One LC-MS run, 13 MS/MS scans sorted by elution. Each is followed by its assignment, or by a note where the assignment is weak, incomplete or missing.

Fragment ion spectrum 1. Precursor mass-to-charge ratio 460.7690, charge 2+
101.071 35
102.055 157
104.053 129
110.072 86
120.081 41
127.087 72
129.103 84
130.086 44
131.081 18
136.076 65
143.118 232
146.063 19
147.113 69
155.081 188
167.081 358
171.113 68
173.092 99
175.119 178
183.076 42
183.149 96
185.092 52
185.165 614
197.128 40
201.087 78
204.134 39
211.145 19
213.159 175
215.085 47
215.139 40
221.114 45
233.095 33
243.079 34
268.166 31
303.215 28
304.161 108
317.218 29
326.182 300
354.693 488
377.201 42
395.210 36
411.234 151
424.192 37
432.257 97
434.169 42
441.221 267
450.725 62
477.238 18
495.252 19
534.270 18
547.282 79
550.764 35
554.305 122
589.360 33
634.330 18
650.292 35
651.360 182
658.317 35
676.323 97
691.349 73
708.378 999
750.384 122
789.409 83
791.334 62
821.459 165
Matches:
- VLGPIHER: 99%
Theoretical neutral mass: 919.5240 Da
Cleavages seen: 7 of 7
Source protein: UDP-N-acetylglucosamine--dolichyl-phosphate N-acetylglucosaminephosphotransferase (DPAGT1, Q9H3H5)
Fragment annotation:
ion	m/z
y_6	708.378
a_2	185.165
y_6 2+	354.693
y_5 2+	326.182
y_3	441.221
internal-LG-CO	143.118
internal-GP	155.081
y_5	651.360
y_1	175.119
b_2	213.159
y_7	821.459
imm(E)	102.055
y_7 2+	411.234
y_4	554.305
y_2	304.161
internal-PI-CO	183.149
imm(H)	110.072
y_6-NH3	691.349
internal-GP-CO	127.087
internal-LG	171.113
y_3-NH3	424.192
internal-LGP	268.166
internal-PI	211.145
y_5-NH3	634.330

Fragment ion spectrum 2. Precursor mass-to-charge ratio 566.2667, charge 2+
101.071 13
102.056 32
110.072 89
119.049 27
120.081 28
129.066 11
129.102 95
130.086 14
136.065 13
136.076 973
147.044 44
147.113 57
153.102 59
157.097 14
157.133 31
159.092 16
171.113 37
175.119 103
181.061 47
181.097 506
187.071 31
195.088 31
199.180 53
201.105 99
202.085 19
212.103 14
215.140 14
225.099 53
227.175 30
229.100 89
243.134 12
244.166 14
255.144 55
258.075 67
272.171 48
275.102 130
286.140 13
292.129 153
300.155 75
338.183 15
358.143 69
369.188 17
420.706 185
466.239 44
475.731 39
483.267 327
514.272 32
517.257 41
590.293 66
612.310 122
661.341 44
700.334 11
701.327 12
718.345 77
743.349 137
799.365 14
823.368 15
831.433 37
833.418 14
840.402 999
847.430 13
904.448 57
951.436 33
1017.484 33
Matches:
- YQPMEPNPR: 99%
Theoretical neutral mass: 1130.5179 Da
Cleavages seen: 6 of 8
Source protein: Myeloperoxidase (MPO, P05164)
Fragment annotation:
ion	m/z
y_7	840.402
imm(Y)	136.076
y_4	483.267
y_7 2+	420.706
b_2	292.129
y_6	743.349
b_2-NH3	275.102
y_5	612.310
y_1	175.119
internal-PM-CO	201.105
internal-PM	229.100
internal-PME	358.143
y_2-NH3	255.144
y_2	272.171
y_4-NH3	466.239
y_8-H2O 2+	475.731
y_8-NH3	951.436
imm(E)	102.056
y_3-NH3	369.188
internal-PN	212.103
imm(Q)	101.071

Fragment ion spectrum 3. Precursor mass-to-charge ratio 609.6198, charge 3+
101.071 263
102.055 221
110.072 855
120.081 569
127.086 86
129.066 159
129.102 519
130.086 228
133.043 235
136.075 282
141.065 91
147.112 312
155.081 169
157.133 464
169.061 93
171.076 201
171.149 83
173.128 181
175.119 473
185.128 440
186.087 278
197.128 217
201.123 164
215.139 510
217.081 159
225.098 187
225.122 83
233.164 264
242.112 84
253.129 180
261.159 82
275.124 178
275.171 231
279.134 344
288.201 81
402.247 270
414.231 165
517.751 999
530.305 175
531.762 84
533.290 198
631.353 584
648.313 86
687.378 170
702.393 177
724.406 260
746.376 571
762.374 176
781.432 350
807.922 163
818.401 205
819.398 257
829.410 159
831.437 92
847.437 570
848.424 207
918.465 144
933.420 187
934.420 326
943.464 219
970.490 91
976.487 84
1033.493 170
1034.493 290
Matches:
- LFSHYTC(cam)ATDTQNIR: 99%
Theoretical neutral mass: 1825.8417 Da
Cleavages seen: 10 of 14
Source protein: Guanine nucleotide-binding protein subunit alpha-15 (GNA15, P30679)
Fragment annotation:
ion	m/z
imm(H)	110.072
y_5	631.353
y_6	746.376
y_7	847.437
imm(F)	120.081
y_1	175.119
imm(Y)	136.075
y_3	402.247
a_2	233.164
imm(Q)	101.071
imm(C(cam))	133.043
y_4	530.305
y_7-H2O	829.410
y_8	918.465
b_5	648.313
b_2	261.159
y_2	288.201

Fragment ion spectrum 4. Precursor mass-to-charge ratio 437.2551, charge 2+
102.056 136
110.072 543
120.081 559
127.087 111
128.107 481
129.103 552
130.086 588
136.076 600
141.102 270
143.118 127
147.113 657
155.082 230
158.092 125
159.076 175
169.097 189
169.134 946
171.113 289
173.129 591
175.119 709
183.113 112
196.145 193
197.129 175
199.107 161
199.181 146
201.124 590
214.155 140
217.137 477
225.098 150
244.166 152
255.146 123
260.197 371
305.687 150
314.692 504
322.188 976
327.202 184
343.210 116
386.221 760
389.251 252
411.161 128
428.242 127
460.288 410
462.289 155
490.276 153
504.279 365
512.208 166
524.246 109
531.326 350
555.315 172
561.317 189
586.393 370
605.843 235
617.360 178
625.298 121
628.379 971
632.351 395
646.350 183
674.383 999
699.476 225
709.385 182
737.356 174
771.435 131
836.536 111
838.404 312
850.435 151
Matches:
- KAVELGEK: 70%
- QLAAFAPR: 5%
- anything else: 25%
Fragment annotation under the best match:
ion	m/z
y_6	674.383
y_1	147.113
y_1-NH3	130.086
y_1-H2O	129.103
b_7-H2O	709.385
imm(E)	102.056
b_4	428.242
b_2-NH3	183.113

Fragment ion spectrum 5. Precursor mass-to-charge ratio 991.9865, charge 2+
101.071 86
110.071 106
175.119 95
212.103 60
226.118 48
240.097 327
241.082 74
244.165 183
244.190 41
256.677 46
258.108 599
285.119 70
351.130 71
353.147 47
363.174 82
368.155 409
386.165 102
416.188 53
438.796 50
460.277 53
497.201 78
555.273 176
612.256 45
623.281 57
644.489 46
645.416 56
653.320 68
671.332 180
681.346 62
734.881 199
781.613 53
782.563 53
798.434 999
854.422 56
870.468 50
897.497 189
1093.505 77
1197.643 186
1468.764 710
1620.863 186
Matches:
- EQQEPSSGGSVVPTVQEPK: 90%
Theoretical neutral mass: 1981.9593 Da
Cleavages seen: 8 of 18
Source protein: Protein disulfide-isomerase TMX3 (TMX3, Q96JJ7)
Fragment annotation:
ion	m/z
y_7	798.434
y_15	1468.764
b_2	258.108
b_3-H2O	368.155
b_2-H2O	240.097
y_15 2+	734.881
y_8	897.497
y_12	1197.643
y_2	244.165
internal-PTVQE	555.273
b_3	386.165
imm(Q)	101.071
b_4-H2O	497.201
b_2-NH3	241.082
y_17-H2O 2+	854.422
b_5	612.256

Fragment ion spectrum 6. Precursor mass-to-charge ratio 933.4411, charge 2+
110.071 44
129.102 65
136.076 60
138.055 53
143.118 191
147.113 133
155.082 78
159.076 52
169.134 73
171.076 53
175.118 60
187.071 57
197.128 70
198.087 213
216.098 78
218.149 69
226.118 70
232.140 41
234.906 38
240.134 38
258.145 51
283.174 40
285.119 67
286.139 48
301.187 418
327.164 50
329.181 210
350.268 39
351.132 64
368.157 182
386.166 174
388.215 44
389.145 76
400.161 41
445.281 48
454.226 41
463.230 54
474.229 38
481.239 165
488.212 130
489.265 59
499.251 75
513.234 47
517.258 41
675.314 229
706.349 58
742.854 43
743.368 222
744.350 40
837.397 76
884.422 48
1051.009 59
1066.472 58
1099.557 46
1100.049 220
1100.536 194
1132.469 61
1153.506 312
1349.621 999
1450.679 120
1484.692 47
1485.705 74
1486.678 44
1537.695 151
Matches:
- ASGISTPVSNDMC(cam)TQVAK: 99%
Theoretical neutral mass: 1864.8659 Da
Cleavages seen: 12 of 17
Source protein: ADAMTS-like protein 1 (ADAMTSL1, Q8N6G6)
Fragment annotation:
ion	m/z
y_12	1349.621
a_4	301.187
y_10	1153.506
y_12 2+	675.314
b_3-H2O	198.087
b_4	329.181
y_14	1537.695
y_1	147.113
y_13	1450.679
b_3	216.098
y_7	837.397
b_6-H2O	499.251
internal-PV-CO	169.134
internal-PV	197.128
y_2	218.149
y_1-H2O	129.102
a_6	489.265
y_9	1066.472
y_6	706.349
b_2	159.076
internal-SGI	258.145
internal-STP	286.139
y_4	445.281
internal-PVSND	513.234
b_6	517.258
internal-SGI-H2O	240.134

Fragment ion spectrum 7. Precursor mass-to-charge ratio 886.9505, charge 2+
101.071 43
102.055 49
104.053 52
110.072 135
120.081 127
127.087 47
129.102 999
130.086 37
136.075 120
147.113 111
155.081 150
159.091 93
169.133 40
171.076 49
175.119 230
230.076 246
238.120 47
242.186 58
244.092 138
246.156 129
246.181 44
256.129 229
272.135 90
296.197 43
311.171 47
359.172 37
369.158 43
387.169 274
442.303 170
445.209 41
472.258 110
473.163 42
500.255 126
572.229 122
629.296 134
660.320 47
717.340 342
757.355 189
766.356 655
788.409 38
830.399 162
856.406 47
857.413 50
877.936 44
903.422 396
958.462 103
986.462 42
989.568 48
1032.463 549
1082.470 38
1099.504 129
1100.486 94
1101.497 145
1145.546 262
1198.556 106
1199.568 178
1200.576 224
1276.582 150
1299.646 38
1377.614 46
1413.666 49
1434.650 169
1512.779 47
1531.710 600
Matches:
- LKPGTMIEWGNNWAR: 99%
Theoretical neutral mass: 1771.8828 Da
Cleavages seen: 11 of 14
Source protein: Protein NipSnap homolog 1 (NIPSNAP1, Q9BPW8)
Fragment annotation:
ion	m/z
y_13 2+	766.356
y_13	1531.710
y_8	1032.463
y_7	903.422
y_6	717.340
internal-PGTM	387.169
y_9	1145.546
y_1	175.119
internal-PGT	256.129
y_13-H2O 2+	757.355
y_12	1434.650
y_14 2+	830.399
internal-PG	155.081
y_10	1276.582
internal-PGTMIE	629.296
y_2	246.156
internal-PGTMI	500.255
imm(W)	159.091
b_2	242.186
imm(M)	104.053
imm(E)	102.055
internal-PGT-H2O	238.120
y_5	660.320
internal-PG-CO	127.087
prec-H2O 2+	877.936

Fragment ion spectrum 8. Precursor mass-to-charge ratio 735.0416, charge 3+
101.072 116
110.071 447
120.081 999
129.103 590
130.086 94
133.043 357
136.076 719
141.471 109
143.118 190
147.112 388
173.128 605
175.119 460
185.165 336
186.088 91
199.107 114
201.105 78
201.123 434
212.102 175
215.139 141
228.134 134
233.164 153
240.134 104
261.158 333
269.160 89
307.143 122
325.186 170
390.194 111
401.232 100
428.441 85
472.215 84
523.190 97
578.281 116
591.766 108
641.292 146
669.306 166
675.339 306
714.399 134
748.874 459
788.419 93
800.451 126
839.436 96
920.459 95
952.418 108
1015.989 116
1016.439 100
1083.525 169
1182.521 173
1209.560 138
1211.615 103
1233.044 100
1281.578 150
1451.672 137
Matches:
- SLNPNLLAVVTESTDAHHER: 90%
Theoretical neutral mass: 2202.1029 Da
Cleavages seen: 8 of 19
Source protein: ER membrane protein complex subunit 1 (EMC1, Q8N766)
Fragment annotation:
ion	m/z
a_2	173.128
y_1	175.119
imm(H)	110.071
b_2	201.123
y_10	1182.521
internal-LNP	325.186
y_11	1281.578
y_11 2+	641.292
y_13	1451.672
y_4	578.281
y_8	952.418
y_10 2+	591.766
y_15 2+	839.436

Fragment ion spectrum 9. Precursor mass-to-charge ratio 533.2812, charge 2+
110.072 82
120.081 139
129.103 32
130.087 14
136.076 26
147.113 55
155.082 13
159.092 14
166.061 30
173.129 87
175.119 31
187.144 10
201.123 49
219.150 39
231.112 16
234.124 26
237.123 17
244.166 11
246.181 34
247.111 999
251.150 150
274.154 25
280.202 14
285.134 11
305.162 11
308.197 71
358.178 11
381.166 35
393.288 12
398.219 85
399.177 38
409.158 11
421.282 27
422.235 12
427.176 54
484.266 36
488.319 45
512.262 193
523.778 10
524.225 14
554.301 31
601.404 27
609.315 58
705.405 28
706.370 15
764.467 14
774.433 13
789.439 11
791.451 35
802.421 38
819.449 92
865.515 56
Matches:
- M(ox)VLGSSTQVK: 90%
Theoretical neutral mass: 1064.5536 Da
Cleavages seen: 4 of 9
Source protein: Isoform 2 of Tubulointerstitial nephritis antigen-like (TINAGL1, Q9GZM7-2)
Fragment annotation:
ion	m/z
b_2	247.111
y_1	147.113
y_2	246.181
y_1-H2O	129.103
y_7	706.370
y_1-NH3	130.087

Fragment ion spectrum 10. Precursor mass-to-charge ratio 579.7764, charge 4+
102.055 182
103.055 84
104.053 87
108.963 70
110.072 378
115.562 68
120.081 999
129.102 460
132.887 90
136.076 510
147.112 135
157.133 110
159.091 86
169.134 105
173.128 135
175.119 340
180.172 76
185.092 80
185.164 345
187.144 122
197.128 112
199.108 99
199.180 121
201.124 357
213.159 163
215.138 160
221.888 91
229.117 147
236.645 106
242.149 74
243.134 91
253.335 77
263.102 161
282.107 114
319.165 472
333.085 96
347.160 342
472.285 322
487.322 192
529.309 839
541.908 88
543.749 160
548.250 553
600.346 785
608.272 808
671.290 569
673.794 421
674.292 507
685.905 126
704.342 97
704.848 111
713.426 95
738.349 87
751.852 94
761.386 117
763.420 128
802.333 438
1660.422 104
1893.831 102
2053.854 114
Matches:
- REHINLGC(cam)DMDFDIAGPSIR: 90%
Theoretical neutral mass: 2315.0787 Da
Cleavages seen: 8 of 19
Source protein: Non-selective voltage-gated ion channel VDAC1 (VDAC1, P21796)
Fragment annotation:
ion	m/z
imm(F)	120.081
y_5	529.309
y_6	600.346
b_11 2+	671.290
b_9 2+	548.250
b_13 2+	802.333
imm(H)	110.072
y_1	175.119
y_4	472.285
imm(E)	102.055
b_6	763.420
y_4 2+	236.645
internal-GC(cam)D	333.085
y_7	713.426
imm(M)	104.053
internal-IAG	242.149

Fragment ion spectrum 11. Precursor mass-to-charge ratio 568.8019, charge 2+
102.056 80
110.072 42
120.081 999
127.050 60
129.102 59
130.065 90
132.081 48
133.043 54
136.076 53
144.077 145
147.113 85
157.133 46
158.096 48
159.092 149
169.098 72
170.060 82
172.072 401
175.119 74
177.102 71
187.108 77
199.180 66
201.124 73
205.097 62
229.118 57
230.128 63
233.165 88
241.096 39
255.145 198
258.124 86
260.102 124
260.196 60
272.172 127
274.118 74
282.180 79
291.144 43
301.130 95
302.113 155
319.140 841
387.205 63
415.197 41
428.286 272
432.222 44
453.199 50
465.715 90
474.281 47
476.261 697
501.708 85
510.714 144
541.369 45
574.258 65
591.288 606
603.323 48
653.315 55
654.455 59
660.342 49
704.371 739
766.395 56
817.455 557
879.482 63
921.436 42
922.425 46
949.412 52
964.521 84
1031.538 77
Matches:
- WAIIEEFTK: 80%
- anything else: 20%
Fragment annotation:
ion	m/z
imm(F)	120.081
imm(W)	159.092
b_2	258.124
y_1	147.113
imm(E)	102.056
a_2	230.128
y_7	879.482
y_1-H2O	129.102
y_6	766.395
y_5	653.315

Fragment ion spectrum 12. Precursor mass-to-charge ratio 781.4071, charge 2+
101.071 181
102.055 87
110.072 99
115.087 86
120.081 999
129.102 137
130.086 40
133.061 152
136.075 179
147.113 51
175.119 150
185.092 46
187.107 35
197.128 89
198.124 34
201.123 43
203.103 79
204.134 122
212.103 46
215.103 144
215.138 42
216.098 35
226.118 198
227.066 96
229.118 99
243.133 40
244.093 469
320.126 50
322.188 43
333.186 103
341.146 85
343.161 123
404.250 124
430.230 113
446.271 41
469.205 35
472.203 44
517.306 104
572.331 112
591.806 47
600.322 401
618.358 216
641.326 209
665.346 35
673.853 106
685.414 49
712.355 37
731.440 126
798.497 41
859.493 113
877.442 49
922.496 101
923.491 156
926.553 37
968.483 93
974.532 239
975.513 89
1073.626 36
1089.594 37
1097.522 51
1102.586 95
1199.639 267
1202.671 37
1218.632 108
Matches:
- TEEEFQLLHIFR: 95%
Theoretical neutral mass: 1560.7936 Da
Cleavages seen: 8 of 11
Source protein: NLR family member X1 (NLRX1, Q86UT6)
Fragment annotation:
ion	m/z
imm(F)	120.081
imm(Q)	101.071
y_1	175.119
y_4	572.331
imm(H)	110.072
imm(E)	102.055
a_2	203.103
y_5	685.414
y_2	322.188
y_6	798.497
y_7	926.553
y_9	1202.671
y_8	1073.626
Probably co-isolated: VDFPQDQLTALTGR [z=2] - b_2 215.103, y_3 333.186, y_4 446.271, y_5 517.306, y_6 618.358, y_7 731.440, y_9 974.532, y_10 1102.586, y_11 1199.639

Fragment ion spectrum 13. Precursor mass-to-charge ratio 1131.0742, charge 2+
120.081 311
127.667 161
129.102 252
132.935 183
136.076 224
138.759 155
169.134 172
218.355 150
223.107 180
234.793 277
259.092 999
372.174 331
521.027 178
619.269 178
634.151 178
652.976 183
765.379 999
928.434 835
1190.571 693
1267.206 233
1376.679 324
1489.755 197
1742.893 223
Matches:
- EEIFGPVLSVYVYPDDKYK: 90%
Theoretical neutral mass: 2260.1304 Da
Cleavages seen: 8 of 18
Source protein: Delta-1-pyrroline-5-carboxylate dehydrogenase, mitochondrial (ALDH4A1, P30038)
Fragment annotation:
ion	m/z
b_2	259.092
y_6	765.379
y_7	928.434
y_9	1190.571
b_3	372.174
y_11	1376.679
imm(F)	120.081
y_1-H2O	129.102
imm(Y)	136.076
y_15	1742.893
y_12	1489.755
internal-PDDKY	619.269

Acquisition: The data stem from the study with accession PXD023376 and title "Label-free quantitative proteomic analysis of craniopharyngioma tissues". The sample was prepared from Homo sapiens. Recorded for this sample: material: tumor tissue; clinical group: papillary craniopharyngioma. Protein cleavage by trypsin. Precursors were fragmented using HCD; instrument: Q Exactive Plus.